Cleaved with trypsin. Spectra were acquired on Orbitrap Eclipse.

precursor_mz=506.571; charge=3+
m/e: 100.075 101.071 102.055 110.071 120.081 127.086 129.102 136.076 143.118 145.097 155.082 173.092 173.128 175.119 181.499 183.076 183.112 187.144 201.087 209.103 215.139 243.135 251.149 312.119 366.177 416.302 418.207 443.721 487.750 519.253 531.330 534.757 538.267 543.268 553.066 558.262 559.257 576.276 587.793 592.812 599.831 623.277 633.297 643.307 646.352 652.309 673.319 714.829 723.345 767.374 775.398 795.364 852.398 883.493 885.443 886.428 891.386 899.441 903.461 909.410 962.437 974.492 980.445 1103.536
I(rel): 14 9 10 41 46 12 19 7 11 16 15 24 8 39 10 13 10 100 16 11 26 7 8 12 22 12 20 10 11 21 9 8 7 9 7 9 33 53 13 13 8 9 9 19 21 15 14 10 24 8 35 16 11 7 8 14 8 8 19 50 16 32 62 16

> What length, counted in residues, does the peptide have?
14 residues long.

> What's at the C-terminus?
The residue is arginine (R).

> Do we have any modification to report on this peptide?
No, there is none to report.

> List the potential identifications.
ATDLHAGEFGTNER
Conf.: 99%

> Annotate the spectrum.
175.119	y1+
418.207	y3+
519.253	y4+
576.276	y5+
723.345	y6+
852.398	y7+
909.410	y8+
980.445	y9+
559.257	y10++
673.319	y12++
173.092	b2+
538.267	b5+
795.364	b8+
558.262	y5-H2O+
891.386	y8-H2O+
962.437	y9-H2O+
714.829	y13-H2O++
155.082	b2-H2O+
145.097	a2+
767.374	a8+
209.103	HA internal
251.149	LH internal
366.177	DLH internal
102.055	E immonium
110.071	H immonium
120.081	F immonium
Looks chimeric with: TLEAEAQEDDLKR, charge 3, m/z 506.59; its peaks: b2+ 215.139, y3+ 416.302, y4+ 531.330, y5+ 646.352, y6+ 775.398, y7+ 903.461, y8+ 974.492, y9+ 1103.536